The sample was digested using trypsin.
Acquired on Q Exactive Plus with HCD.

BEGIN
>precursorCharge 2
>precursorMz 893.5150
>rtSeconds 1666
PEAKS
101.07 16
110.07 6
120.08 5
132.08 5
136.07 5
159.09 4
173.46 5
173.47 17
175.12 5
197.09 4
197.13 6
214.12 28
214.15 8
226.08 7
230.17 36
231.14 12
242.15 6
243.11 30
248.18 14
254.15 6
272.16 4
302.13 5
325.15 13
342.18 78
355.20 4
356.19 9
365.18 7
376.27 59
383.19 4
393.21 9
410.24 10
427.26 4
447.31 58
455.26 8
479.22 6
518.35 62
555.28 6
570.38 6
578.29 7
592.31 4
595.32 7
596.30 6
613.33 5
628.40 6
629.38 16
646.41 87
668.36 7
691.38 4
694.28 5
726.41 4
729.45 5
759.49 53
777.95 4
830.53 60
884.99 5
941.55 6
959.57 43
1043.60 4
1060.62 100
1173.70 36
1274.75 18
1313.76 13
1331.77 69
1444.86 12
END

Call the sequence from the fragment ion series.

A precursor at m/z 893.5150 with charge 2+ means a neutral mass of 1785.015 Da.

y series | from C-terminus | start H2O + H+ (19.018):
y1 376.27: +357.25 = K(+229.16)
y2 447.31: +71.04 = A
y3 518.35: +71.04 = A
y4 646.41: +128.06 = Q
y5 759.49: +113.08 = L/I
y6 830.53: +71.04 = A
y7 959.57: +129.04 = E
y8 1060.62: +101.05 = T
y9 1173.70: +113.08 = L/I
y10 1274.75: +101.05 = T
y11 1331.77: +57.02 = G
y12 1444.86: +113.09 = L/I
Last y ion to whole peptide (MH+): 341.16 = a gap that this step does not resolve

b series read N-terminus first; origin at a proton (1.007):
b2 214.12: +213.11 = possibly G + R, or N + V (order not shown)
b3 342.18: +128.06 = Q
b4 455.26: +113.08 = L/I
b6 613.33: +158.07 = possibly A + S, or G + T (order not shown)
b7 726.41: +113.08 = L/I

These steps get as far as {213.11}QLGTLTEALQAAK(+229.16), leaving the gaps open. Each L may be isoleucine.

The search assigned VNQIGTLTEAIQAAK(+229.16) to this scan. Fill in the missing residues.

Gap 213.11 -> VN (213.111)
Peptide mass: 1785.020 Da (calculated).

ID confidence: almost certain, 99%
Peak annotations: 1060.62: y8; 646.41: y4; 342.18: b3; 1331.77: y11; 518.35: y3; 830.53: y6; 376.27: y1; 447.31: y2; 759.49: y5; 959.57: y7; 1173.70: y9; 230.17: tag ion; 243.11: NQ internal; 214.12: b2; 1274.75: y10; 629.38: y4-NH3; 101.07: Imm-Q; 1313.76: y11-H2O; 325.15: b3-NH3; 1444.86: y12; 356.19: NQI internal; 455.26: b4; 214.15: QI-CO internal; 595.32: b6-H2O; 628.40: y4-H2O; 596.30: b6-NH3; 941.55: y7-H2O; 254.15: IGT-H2O internal; 242.15: QI internal; 613.33: b6; 302.13: TEA internal; 777.95: y13-H2O(2+); 197.09: b2-NH3; 272.16: IGT internal; 1043.60: y8-NH3; 427.26: a4; 726.41: b7